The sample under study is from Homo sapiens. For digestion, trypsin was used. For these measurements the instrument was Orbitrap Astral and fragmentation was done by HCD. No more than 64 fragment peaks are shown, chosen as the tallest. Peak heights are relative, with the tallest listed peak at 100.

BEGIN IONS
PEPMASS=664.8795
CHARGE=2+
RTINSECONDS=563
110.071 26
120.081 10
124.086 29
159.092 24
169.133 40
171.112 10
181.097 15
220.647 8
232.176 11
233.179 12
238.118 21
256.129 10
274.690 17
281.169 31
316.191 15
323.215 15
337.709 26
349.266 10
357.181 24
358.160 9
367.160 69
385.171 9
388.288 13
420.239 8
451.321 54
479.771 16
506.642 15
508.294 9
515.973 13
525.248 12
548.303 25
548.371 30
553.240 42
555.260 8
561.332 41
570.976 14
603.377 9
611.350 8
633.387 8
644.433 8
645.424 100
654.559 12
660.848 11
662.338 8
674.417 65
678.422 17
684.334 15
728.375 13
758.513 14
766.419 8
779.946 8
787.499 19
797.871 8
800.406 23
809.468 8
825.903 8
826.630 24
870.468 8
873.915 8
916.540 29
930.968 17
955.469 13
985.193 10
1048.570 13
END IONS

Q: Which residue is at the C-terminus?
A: Residue: lysine (K).

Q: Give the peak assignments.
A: y1 = 451.321; y2 = 548.371; y3 = 645.424; y4 = 758.513; b4 = 385.171; b6 = 684.334; b4-H2O = 367.160; b5-H2O = 553.240; a3 = 256.129; imm. W = 159.092

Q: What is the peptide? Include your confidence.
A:
1. [Acetyl]-SGPTWLPPK[TMTpro] (confidence 0.99)